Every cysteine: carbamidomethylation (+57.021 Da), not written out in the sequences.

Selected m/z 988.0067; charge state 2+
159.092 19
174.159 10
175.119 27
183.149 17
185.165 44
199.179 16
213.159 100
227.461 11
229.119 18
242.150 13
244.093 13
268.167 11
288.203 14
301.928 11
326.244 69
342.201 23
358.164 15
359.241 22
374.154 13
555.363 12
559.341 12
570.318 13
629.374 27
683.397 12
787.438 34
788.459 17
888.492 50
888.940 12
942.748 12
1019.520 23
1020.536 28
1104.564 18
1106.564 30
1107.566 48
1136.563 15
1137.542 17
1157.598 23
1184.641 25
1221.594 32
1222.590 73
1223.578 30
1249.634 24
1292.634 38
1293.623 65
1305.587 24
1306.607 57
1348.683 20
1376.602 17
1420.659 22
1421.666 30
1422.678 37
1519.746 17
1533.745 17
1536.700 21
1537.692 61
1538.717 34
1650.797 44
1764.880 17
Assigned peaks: 175.119 -> y1+ +R | 288.203 -> y2+ +L | 359.241 -> y3+ +A | 629.374 -> y6+ +AQA | 787.438 -> y8+ +SA | 888.492 -> y9+ +T | 1106.564 -> y11+ +SM | 1221.594 -> y12+ +D | 1292.634 -> y13+ +A | 1421.666 -> y14+ +E | 1536.700 -> y15+ +D | 213.159 -> b2+ +IV | 326.244 -> b3+ +I | 683.397 -> b6+ +LDE | 185.165 -> a2+ | 342.201 -> internal ILD | 358.164 -> internal LDE | 1422.678 -> y14+ 13C
Best match: IVILDEADSMTSAAQAALR
P(correct): 0.99
PTMs: none; Formula: C83H143N23O30S; Theoretical neutral mass: 1974.0092 Da; Precursor error: -5.2 ppm; Matched intensity: 40%; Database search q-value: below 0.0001; Precursor neutral mass: 1973.999 Da; Order not fixed by the main ion series: I1-V2, S9-M10, S12-A13, A14-A16

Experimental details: The sample derives from Cricetulus griseus. The sample: strain: CHO-K1 (monoclonal antibody producing); material: cells; medium: SFM-II; treatment: temperature shift to 31 °C. For digestion, trypsin was used. The mass spectrometer used was Orbitrap Eclipse, with HCD as the fragmentation method.